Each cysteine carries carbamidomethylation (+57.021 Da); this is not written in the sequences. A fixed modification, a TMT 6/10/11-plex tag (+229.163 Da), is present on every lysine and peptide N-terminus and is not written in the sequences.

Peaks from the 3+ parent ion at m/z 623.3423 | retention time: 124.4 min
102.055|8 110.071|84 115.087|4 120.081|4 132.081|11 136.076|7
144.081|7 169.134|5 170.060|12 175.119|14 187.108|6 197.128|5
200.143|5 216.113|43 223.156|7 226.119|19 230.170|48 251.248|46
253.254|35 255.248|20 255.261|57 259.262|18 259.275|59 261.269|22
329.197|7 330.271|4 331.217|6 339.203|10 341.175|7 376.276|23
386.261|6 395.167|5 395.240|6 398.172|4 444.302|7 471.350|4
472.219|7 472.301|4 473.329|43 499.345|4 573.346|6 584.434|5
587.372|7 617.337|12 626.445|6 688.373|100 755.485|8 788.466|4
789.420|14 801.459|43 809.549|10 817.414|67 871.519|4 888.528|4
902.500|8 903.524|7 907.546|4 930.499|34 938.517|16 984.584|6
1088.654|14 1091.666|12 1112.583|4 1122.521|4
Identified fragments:
- y1, 175.119
- y5, 617.337
- y7, 801.459
- y8, 938.517
- b1, 331.217
- b2, 444.302
- b3, 573.346
- b4, 688.373
- b5, 817.414
- b6, 930.499
- a5, 789.420
- a6, 902.500
- E immonium, 102.055
- H immonium, 110.071
- tag ion, 230.170
Proposed sequence: TLEDELHIATNNLR (0.99)
Modified residues: only the fixed ones
Elemental formula: C77[13C]4H135N22[15N]O27
Calculated monoisotopic mass: 1867.0002 Da
Mass error: +2.6 ppm
Explained intensity: 43%
Cleavages seen: 9 of 13
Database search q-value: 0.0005
Neutral mass: 1867.005 Da
Order taken from the database: I8-A9, T10-L13

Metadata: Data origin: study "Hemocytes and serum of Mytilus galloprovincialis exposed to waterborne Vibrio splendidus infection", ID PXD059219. The sample under study is from Mytilus galloprovincialis. Sample details: run type: fraction series; material: hemocytes; tmt mix: 5 control and 5 Vibrio splendidus infected pools; fraction: high pH fraction 6. The proteins were cleaved with trypsin. MS instrument: LTQ Orbitrap Elite.